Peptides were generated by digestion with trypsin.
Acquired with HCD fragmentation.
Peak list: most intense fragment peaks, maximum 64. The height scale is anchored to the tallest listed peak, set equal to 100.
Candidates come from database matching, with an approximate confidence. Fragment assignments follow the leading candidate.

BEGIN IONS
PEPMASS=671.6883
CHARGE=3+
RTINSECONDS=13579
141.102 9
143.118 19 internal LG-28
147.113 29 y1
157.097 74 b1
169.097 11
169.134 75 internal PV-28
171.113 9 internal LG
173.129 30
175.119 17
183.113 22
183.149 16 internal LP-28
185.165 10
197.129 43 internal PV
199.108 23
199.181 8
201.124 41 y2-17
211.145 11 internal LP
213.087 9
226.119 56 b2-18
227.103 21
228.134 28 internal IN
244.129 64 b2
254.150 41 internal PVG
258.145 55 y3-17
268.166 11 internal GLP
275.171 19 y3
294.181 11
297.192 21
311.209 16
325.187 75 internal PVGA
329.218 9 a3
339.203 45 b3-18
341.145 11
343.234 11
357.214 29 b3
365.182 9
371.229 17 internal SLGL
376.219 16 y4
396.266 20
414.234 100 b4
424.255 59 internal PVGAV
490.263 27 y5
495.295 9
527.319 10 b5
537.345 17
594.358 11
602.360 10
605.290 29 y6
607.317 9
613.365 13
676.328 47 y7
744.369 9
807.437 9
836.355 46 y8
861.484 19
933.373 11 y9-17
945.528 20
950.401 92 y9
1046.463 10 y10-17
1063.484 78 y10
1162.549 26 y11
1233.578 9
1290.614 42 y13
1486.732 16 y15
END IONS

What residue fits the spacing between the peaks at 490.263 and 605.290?
Here the gap is 115.027, a match for aspartate (D) with its residue mass of 115.027.

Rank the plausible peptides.
[+43.0058]-ISLGLPVGAVINC[+57.0215]ADNTGAK (99%)

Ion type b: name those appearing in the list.
b1, b2, b3, b4 and b5.

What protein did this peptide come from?
Large ribosomal subunit protein uL14 (RPL23, P62829), residues 16 to 35.

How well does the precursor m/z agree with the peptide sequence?
Theoretical m/z 671.6860; mass error +3.5 ppm.